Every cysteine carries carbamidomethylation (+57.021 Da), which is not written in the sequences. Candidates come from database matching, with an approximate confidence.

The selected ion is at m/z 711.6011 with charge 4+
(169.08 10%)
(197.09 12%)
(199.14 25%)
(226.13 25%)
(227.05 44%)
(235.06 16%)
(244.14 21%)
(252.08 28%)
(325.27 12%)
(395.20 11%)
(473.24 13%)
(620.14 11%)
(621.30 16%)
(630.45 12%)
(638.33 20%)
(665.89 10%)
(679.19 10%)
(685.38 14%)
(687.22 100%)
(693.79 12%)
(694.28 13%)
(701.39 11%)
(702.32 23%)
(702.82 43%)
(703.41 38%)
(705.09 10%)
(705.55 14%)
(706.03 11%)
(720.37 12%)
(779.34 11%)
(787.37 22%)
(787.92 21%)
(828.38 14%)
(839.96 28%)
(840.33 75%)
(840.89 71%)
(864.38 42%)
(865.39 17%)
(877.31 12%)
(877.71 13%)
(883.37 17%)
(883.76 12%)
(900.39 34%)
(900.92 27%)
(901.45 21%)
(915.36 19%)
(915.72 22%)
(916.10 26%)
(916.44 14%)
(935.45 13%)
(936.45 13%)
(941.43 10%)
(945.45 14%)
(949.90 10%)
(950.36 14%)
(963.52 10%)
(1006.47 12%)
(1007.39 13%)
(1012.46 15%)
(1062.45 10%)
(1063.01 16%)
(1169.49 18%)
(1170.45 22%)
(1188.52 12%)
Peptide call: VPEPCHPKVPEPCQPKVPEPCHPK [near certain]
Molecular formula: C125H195N35O35S3
Monoisotopic mass: 2842.3717 Da
Backbone bonds with an ion: 12 of 23
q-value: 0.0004
Protein match: Cornifin-B (SPRR1B, P22528)
Species: Homo sapiens
Precursor neutral mass: 2842.375 Da
Residues whose order the peaks leave open: P4-H6, P7-K8, P10-E11, P12-Q14, P15-K16, P18-E19, P20-H22, P23-K24
Fragment assignments:
(169.08 10%) = a2
(197.09 12%) = b2
(199.14 25%) = ?
(226.13 25%) = y2-H2O
(227.05 44%) = y2-NH3
(235.06 16%) = ?
(244.14 21%) = y2
(252.08 28%) = ?
(325.27 12%) = ?
(395.20 11%) = ?
(473.24 13%) = ?
(620.14 11%) = ?
(621.30 16%) = y5-NH3
(630.45 12%) = ?
(638.33 20%) = y5
(665.89 10%) = ?
(679.19 10%) = ?
(685.38 14%) = ?
(687.22 100%) = ?
(693.79 12%) = ?
(694.28 13%) = ?
(701.39 11%) = ?
(702.32 23%) = b6-H2O
(702.82 43%) = ?
(703.41 38%) = ?
(705.09 10%) = ?
(705.55 14%) = ?
(706.03 11%) = ?
(720.37 12%) = b6
(779.34 11%) = ?
(787.37 22%) = y13++
(787.92 21%) = ?
(828.38 14%) = b14++
(839.96 28%) = ?
(840.33 75%) = y21+++
(840.89 71%) = ?
(864.38 42%) = y7
(865.39 17%) = y7 isotope
(877.31 12%) = ?
(877.71 13%) = ?
(883.37 17%) = y22+++
(883.76 12%) = ?
(900.39 34%) = y15++
(900.92 27%) = ?
(901.45 21%) = ?
(915.36 19%) = ?
(915.72 22%) = y23+++
(916.10 26%) = ?
(916.44 14%) = ?
(935.45 13%) = ?
(936.45 13%) = ?
(941.43 10%) = ?
(945.45 14%) = b8
(949.90 10%) = ?
(950.36 14%) = y16++
(963.52 10%) = y8
(1006.47 12%) = ?
(1007.39 13%) = ?
(1012.46 15%) = ?
(1062.45 10%) = ?
(1063.01 16%) = y18++
(1169.49 18%) = ?
(1170.45 22%) = ?
(1188.52 12%) = y10

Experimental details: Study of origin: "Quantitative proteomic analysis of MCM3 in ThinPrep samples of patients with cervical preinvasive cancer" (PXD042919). Taxonomy: Homo sapiens. Proteins were proteolysed with trypsin. Fragment masses are of low resolution, good to about 0.5 m/z.